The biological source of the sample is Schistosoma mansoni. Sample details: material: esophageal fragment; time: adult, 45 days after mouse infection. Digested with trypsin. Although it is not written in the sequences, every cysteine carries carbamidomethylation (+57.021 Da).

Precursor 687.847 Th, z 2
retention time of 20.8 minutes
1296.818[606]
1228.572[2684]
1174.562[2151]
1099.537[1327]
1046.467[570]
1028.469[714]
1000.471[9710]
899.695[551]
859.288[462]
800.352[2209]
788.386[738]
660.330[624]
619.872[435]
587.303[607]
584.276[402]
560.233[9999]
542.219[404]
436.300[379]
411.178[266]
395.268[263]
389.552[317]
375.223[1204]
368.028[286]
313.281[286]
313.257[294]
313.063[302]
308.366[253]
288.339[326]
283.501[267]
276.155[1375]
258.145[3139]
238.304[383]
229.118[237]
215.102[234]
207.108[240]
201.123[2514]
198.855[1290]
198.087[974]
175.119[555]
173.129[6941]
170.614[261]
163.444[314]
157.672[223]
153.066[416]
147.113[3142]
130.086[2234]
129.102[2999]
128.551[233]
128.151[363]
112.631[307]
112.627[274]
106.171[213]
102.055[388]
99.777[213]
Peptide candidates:
1) SLSESRQPDVEK [almost certain, 99%]
Monoisotopic mass: 1373.6787 Da
Protein: Stress-induced-phosphoprotein 1 (G4VPU9)
Residues: 107-118
What each peak is: {"b9": 1000.471, "a2": 173.129, "y1": 147.113, "y2-H2O": 258.145, "y1-H2O": 129.102, "b11": 1228.572, "b2": 201.123, "y1-NH3": 130.086, "y10": 1174.562, "y2": 276.155, "b10": 1099.537, "y3": 375.223, "b7": 788.386, "b6": 660.330, "y5": 587.303, "E immonium": 102.055, "int. VE": 229.118, "int. DV": 215.102}